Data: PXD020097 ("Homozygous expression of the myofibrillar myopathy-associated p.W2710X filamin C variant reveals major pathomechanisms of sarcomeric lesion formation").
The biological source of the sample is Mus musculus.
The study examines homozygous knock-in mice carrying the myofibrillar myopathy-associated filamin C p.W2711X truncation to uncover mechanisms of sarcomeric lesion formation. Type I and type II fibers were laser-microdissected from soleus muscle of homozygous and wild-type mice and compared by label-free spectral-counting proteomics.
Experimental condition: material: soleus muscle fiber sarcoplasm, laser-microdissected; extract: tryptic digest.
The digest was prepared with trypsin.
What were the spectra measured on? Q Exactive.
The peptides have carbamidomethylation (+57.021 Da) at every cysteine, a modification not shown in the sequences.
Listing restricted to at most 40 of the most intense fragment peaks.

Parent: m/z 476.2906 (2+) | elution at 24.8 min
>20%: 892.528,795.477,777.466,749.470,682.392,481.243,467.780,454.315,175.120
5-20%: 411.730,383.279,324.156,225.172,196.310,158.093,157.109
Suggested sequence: RIIAPPER (99%)
Modifications: none
Formula: C42H74N14O11
Precursor error: +0.5 ppm
Intensity explained: 89%
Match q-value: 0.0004
Source protein: Capping protein inhibiting regulator of actin like (Cracdl, E9Q3M9)
Location: 476-483
Residues whose order the peaks leave open: P5-E7
Peak identities: [(175.120, "y1"), (682.392, "y6"), (795.477, "y7"), (383.279, "b3"), (454.315, "b4"), (777.466, "b7"), (157.109, "y1-18"), (158.093, "y1-17"), (481.243, "y4-17"), (749.470, "a7"), (467.780, "precursor-17^2"), (324.156, "internal PPE")]